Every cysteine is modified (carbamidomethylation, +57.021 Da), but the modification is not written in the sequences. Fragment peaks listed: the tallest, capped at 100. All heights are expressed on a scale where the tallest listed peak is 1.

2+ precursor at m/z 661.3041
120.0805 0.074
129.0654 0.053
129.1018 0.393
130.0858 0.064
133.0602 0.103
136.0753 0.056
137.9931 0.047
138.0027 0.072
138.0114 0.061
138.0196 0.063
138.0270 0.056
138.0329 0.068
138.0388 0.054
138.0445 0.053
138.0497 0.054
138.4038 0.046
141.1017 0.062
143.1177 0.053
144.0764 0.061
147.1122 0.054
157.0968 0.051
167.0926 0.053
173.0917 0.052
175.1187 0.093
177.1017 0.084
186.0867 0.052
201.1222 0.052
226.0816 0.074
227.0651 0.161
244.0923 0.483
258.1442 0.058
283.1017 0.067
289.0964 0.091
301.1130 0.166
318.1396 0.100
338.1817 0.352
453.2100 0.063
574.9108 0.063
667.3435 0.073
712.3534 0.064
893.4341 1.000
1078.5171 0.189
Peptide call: DQGQPETLDYR (near certain)
Molecular formula: C55H84N16O22 | Calculated mass: 1320.5946 Da | Precursor mass error: -0.7 ppm | Explained intensity: 57% | Bonds covered: 7 of 10 | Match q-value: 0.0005 | Measured neutral mass: 1320.594 Da | Residues the ladder does not order: D1-Q2, P5-E6, T7-L8
Ion assignments: y7 at 893.4341, b2 at 244.0923, y2 at 338.1817, y9 at 1078.5171, b3 at 301.1130, b2-NH3 at 227.0651, y1 at 175.1187, b2-H2O at 226.0816, y5 at 667.3435, b3-H2O at 283.1017, y3 at 453.2100, imm(Y) at 136.0753, internal QG at 186.0867

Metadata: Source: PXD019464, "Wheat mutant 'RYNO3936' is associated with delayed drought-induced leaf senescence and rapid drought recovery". The sample comes from Triticum aestivum. Digestion enzyme: trypsin. Recorded on Orbitrap Fusion.